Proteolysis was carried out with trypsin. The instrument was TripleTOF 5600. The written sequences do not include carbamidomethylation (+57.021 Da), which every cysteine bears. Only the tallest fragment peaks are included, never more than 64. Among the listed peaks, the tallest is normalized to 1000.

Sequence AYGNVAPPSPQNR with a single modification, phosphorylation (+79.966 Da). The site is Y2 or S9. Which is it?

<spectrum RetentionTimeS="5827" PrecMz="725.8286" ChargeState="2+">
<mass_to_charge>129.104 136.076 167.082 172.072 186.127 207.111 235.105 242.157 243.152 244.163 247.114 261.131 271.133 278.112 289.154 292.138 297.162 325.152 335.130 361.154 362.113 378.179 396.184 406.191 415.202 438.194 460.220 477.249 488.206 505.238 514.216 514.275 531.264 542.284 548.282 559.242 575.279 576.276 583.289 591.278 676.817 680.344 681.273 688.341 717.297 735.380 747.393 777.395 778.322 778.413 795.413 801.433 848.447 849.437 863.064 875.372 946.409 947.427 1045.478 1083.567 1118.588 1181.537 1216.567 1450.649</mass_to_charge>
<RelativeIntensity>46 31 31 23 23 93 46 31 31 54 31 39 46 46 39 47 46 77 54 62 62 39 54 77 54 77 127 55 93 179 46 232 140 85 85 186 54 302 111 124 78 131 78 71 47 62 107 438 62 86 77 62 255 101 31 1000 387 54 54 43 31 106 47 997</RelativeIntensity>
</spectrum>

S9 fits b(6) at 576.276, y(7) at 875.372 and y(8) at 946.409; the alternative, Y2, fails to. The site of modification is S9; the peptide is AYGNVAPPS(ph)PQNR.

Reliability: near certain
Peak labels: 136.076 = immonium Y, 172.072 = internal GN, 207.111 = a(2), 235.105 = b(2), 362.113 = internal PPS(ph), 438.194 = y(7)++, 488.206 = b(5)-NH3, 505.238 = b(5), 514.275 = y(4), 548.282 = a(6), 559.242 = b(6)-NH3, 576.276 = b(6), 583.289 = y(5)-H3PO4, 680.344 = y(6)-H3PO4, 681.273 = y(5), 777.395 = y(7)-H3PO4, 778.322 = y(6), 848.447 = y(8)-H3PO4, 875.372 = y(7), 946.409 = y(8), 1045.478 = y(9), 1118.588 = y(11)-H3PO4, 1216.567 = y(11), 1450.649 = prec